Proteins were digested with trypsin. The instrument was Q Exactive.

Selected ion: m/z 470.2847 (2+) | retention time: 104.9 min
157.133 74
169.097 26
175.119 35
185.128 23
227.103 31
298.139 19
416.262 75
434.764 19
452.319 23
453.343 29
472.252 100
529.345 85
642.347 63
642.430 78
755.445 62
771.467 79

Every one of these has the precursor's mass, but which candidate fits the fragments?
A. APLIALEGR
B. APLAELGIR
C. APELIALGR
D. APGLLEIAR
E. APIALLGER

C; APELIALGR. Matched b and y fragment ions: 4 for A, 4 for B, 8 for C, 4 for D and 4 for E.

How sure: 99%
Marked peaks:
175.119,y_1
416.262,y_4
529.345,y_5
642.430,y_6
771.467,y_7
434.764,y_8^2
169.097,b_2
298.139,b_3
157.133,internal-IA-CO
185.128,internal-IA
227.103,internal-PE